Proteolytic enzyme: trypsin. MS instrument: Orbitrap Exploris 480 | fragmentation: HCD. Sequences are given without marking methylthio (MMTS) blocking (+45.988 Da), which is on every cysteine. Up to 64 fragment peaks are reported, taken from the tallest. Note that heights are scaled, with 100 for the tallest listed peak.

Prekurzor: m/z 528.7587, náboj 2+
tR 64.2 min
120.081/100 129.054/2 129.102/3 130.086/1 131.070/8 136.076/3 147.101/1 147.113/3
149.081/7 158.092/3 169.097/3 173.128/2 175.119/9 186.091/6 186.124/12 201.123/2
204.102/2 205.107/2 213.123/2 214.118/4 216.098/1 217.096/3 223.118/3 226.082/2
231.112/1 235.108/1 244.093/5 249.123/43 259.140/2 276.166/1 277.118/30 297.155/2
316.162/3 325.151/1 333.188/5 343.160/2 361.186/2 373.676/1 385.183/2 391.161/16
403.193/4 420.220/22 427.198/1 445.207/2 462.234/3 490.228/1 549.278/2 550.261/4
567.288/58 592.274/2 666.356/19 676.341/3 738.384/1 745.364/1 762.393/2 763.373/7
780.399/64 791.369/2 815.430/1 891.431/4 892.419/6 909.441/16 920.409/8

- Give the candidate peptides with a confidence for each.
  FENVFSGTR (99%)

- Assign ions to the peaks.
  - y(1), 175.119
- y(2), 276.166
- y(3), 333.188
- y(4), 420.220
- y(5), 567.288
- y(6), 666.356
- y(7), 780.399
- y(8), 909.441
- b(2), 277.118
- b(3), 391.161
- b(4), 490.228
- y(1)-NH3, 158.092
- y(2)-NH3, 259.140
- y(3)-NH3, 316.162
- y(4)-NH3, 403.193
- y(5)-H2O, 549.278
- y(5)-NH3, 550.261
- y(7)-H2O, 762.393
- y(7)-NH3, 763.373
- y(8)-H2O, 891.431
- y(8)-NH3, 892.419
- a(2), 249.123
- a(4), 462.234
- int NV-CO, 186.124
- int NV, 214.118
- int EN-CO, 216.098
- int FS-H2O, 217.096
- int EN-H2O, 226.082
- int FS, 235.108
- int EN, 244.093
- int ENV-H2O, 325.151
- int ENV, 343.160
- int NVF, 361.186
- imm(F), 120.081

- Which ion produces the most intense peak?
  The peak at m/z 120.081 is imm(F): the immonium ion of phenylalanine.

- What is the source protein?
  PUM-HD domain-containing protein (Mp_7g16700, A0AAF6C0G2), residues 60 to 68; the same sequence is also encoded elsewhere (other genes: 1).

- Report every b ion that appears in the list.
  b2, b3 and b4.

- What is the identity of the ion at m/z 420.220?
  The m/z 420.220 peak is y(4), meaning the last 4 residues (SGTR), charge 1+.